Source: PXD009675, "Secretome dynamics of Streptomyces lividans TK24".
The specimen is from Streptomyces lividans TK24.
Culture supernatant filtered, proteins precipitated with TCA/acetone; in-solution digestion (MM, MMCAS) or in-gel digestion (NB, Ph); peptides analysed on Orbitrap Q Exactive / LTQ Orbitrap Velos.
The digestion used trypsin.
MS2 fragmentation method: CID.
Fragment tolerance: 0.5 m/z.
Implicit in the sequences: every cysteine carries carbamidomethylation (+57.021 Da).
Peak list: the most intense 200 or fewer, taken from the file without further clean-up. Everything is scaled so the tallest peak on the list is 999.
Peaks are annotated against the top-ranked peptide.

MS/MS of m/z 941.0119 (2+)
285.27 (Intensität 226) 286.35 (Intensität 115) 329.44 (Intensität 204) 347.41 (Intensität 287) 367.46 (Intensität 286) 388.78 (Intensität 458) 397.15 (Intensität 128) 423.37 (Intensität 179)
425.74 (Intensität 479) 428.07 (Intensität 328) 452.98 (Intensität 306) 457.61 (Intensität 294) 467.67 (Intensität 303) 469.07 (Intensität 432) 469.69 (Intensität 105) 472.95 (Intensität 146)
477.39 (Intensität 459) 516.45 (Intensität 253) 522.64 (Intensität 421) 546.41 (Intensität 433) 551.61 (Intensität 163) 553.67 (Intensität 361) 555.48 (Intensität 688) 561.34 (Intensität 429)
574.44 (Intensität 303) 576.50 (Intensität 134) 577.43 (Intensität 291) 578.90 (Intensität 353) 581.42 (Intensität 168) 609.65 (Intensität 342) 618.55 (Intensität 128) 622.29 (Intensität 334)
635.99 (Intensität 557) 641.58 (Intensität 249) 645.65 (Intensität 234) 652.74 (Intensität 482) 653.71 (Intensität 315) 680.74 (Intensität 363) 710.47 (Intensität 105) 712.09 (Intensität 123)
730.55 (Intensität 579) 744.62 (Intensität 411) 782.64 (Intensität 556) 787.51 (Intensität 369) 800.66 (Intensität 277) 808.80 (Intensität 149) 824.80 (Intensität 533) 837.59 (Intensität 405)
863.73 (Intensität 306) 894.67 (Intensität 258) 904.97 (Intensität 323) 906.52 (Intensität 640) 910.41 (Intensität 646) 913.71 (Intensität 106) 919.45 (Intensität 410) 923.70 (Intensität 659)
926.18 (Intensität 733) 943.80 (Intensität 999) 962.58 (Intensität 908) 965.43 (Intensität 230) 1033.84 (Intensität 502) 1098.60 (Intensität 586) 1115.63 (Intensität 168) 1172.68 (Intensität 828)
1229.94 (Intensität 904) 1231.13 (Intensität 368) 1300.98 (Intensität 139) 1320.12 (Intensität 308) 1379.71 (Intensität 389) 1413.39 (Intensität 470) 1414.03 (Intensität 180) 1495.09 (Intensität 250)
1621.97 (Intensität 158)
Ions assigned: y7 730.55 | y12 1115.63 | y13 +G 1172.68 | y14 +G 1229.94 | y15 +A 1300.98 | y16 +I 1414.03 | b6 581.42 | b7 +A 652.74 | b10 +GGP 863.73 | y8-NH3 800.66 | y18-H2O 1621.97 | y14 isotope 1231.13
Sequence: GALLLIAGGPGGSSLNDPSGK (prob. 65%); alternatively other (prob. 35%)
Precursor neutral mass: 1880.009 Da